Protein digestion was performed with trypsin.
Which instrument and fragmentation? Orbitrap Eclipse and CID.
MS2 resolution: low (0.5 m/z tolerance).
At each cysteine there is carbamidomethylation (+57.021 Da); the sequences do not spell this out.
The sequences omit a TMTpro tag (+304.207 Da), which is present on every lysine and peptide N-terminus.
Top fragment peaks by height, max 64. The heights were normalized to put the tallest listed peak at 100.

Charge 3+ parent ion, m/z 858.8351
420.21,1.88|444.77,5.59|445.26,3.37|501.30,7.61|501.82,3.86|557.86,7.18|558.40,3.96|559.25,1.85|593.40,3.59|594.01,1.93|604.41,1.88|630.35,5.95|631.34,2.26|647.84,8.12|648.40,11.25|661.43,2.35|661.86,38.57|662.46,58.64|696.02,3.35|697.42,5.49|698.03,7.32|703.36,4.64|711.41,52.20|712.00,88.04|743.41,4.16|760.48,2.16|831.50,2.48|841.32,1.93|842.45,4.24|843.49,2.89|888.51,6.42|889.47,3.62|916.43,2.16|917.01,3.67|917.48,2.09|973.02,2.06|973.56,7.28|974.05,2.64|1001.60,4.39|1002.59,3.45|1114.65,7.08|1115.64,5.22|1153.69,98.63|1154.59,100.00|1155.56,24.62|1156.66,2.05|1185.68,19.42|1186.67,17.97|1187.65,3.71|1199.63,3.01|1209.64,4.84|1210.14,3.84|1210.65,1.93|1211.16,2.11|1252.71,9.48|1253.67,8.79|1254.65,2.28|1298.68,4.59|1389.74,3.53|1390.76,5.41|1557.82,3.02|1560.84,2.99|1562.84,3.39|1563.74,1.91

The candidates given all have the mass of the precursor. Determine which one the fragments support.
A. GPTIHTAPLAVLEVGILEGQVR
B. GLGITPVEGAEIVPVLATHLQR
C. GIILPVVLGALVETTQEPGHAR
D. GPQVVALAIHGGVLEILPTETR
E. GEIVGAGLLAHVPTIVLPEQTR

Option E: GEIVGAGLLAHVPTIVLPEQTR. Counting the matched b and y ions gives 0 for A, 3 for B, 1 for C, 3 for D and 18 for E.

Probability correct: 99%
Marked peaks:
- 604.41: b3+
- 630.35: y5+
- 631.34: y5+ isotope
- 661.86: b11++
- 703.36: b4+
- 711.41: b12++
- 743.41: y6+
- 760.48: b5+
- 831.50: b6+
- 842.45: y7+
- 843.49: y7+ isotope
- 888.51: b7+
- 889.47: b7+ isotope
- 973.02: b17++
- 1001.60: b8+
- 1002.59: b8+ isotope
- 1114.65: b9+
- 1115.64: b9+ isotope
- 1153.69: y10+
- 1185.68: b10+
- 1186.67: b10+ isotope
- 1252.71: y11+
- 1253.67: y11+ isotope
- 1389.74: y12+